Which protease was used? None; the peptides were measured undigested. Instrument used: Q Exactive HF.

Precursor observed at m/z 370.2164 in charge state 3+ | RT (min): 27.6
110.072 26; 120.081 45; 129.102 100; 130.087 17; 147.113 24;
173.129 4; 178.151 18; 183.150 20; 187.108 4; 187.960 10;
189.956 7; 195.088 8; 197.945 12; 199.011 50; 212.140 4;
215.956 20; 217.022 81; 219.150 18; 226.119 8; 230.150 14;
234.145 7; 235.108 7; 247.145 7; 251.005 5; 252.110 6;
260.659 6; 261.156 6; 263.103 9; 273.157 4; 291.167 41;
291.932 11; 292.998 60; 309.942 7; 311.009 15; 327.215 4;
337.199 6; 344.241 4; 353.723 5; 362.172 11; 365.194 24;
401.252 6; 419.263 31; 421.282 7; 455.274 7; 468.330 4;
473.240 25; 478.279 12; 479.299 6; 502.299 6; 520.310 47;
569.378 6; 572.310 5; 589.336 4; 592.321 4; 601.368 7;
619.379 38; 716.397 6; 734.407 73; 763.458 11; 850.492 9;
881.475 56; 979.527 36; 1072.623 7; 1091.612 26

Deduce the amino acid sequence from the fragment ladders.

The precursor sits at m/z 370.2164 with charge 3+, so the neutral mass is 1107.627 Da.

y ladder from the C-terminus, baseline water + proton = 19.018:
y1 147.113: +128.095 = K
y2 234.145: +87.032 = S
y3 291.167: +57.022 = G
y4 419.263: +128.096 = K
y5 520.310: +101.047 = T
y6 619.379: +99.069 = V
y7 734.407: +115.028 = D
y8 881.475: +147.068 = F
Going from the last y ion to the whole peptide (MH+): 227.16 = a gap that may be K + V (this step gives no order)

Reading, N- to C-terminus: <227.16>FDVTKGSK (unresolved stretches are given as masses).

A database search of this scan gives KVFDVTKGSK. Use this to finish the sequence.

227.16 Da is KV, whose residues add up to 227.163.
Whole peptide: calculated 1107.629 Da, measured 1107.627.

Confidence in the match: firm, 99%
Annotation: 120.081 is imm(F), 129.102 is y1-H2O, 130.087 is y1-NH3, 147.113 is y1, 234.145 is y2, 260.659 is y5^2, 273.157 is y3-H2O, 291.167 is y3, 362.172 is int VFD, 401.252 is y4-H2O, 419.263 is y4, 473.240 is b4-NH3, 502.299 is y5-H2O, 520.310 is y5, 572.310 is b5-NH3, 589.336 is b5, 601.368 is y6-H2O, 619.379 is y6, 716.397 is y7-H2O, 734.407 is y7, 881.475 is y8